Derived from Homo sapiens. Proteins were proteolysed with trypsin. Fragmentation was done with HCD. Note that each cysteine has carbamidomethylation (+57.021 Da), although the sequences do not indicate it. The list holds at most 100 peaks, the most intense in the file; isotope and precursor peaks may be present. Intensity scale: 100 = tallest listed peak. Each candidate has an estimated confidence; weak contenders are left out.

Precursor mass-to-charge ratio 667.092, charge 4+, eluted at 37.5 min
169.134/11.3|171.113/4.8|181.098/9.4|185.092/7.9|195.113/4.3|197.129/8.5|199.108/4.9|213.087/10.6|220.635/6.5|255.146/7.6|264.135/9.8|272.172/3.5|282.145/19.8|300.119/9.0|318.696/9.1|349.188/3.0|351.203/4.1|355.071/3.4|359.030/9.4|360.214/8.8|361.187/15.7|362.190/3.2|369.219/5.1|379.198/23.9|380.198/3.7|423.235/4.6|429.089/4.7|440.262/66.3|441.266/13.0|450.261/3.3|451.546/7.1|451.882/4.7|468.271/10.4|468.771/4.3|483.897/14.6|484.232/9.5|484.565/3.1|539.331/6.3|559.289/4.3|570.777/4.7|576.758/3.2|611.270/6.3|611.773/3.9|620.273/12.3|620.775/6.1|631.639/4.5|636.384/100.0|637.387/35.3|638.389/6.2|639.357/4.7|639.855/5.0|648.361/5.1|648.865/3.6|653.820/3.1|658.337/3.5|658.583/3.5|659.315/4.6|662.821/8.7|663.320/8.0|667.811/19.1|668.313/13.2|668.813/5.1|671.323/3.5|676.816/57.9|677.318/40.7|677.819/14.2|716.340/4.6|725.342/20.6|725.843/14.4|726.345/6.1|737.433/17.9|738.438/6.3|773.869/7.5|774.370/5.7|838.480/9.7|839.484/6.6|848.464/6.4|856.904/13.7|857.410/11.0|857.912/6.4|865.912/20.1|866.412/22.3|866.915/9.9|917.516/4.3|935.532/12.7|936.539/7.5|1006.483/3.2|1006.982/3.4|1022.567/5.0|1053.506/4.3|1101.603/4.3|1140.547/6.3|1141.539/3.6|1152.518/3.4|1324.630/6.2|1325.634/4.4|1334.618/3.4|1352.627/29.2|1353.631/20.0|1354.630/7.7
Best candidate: PDSPYSRPHDSLPPPSPTTPVPAPR
Reliability: very strong, 99%
Molecular formula: C119H181N33O37
Monoisotopic mass: 2664.3296 Da
Protein: Docking protein 2 (DOK2, O60496)
Residues: 267-291
Taxon: Homo sapiens
Residues whose order the peaks leave open: P1-D2, P4-D10, P22-A23, P24-R25
Fragment ions:
internal-PV-CO	169.134
internal-PT-CO	171.113
internal-PT-H2O	181.098
a2	185.092
internal-PP	195.113
internal-PV	197.129
internal-PT	199.108
b2	213.087
y4²⁺	220.635
y2-NH3	255.146
internal-PPS-H2O	264.135
y2	272.172
internal-PPS	282.145
b3	300.119
y6²⁺	318.696
y7-H2O²⁺	360.214
y7²⁺	369.219
internal-PPPS	379.198
internal-PPPS iso1	380.198
y4-NH3	423.235
y4	440.262
y4 iso1	441.266
b12³⁺	451.546
b12³⁺ iso1	451.882
y9²⁺	468.271
y9²⁺ iso1	468.771
b13³⁺	483.897
b13³⁺ iso1	484.232
b13³⁺ iso2	484.565
y5	539.331
b10²⁺	576.758
b11-H2O²⁺	611.270
b11-H2O²⁺ iso1	611.773
b11²⁺	620.273
b11²⁺ iso1	620.775
y6	636.384
y6 iso1	637.387
y6 iso2	638.389
y13-H2O²⁺	648.361
y13-H2O²⁺ iso1	648.865
b12²⁺	676.816
b12²⁺ iso1	677.318
b12²⁺ iso2	677.819
b13-H2O²⁺	716.340
b13²⁺	725.342
b13²⁺ iso1	725.843
b13²⁺ iso2	726.345
y7	737.433
y7 iso1	738.438
b14²⁺	773.869
b14²⁺ iso1	774.370
y8	838.480
y8 iso1	839.484
b16-H2O²⁺	856.904
b16-H2O²⁺ iso1	857.410
b16-H2O²⁺ iso2	857.912
b16²⁺	865.912
b16²⁺ iso1	866.412
b16²⁺ iso2	866.915
y9-H2O	917.516
y9	935.532
y9 iso1	936.539
b19-H2O²⁺	1006.483
b19-H2O²⁺ iso1	1006.982
y10	1022.567
y11-H2O	1101.603
b10	1152.518
a12	1324.630
a12 iso1	1325.634
b12-H2O	1334.618
b12	1352.627
b12 iso1	1353.631
b12 iso2	1354.630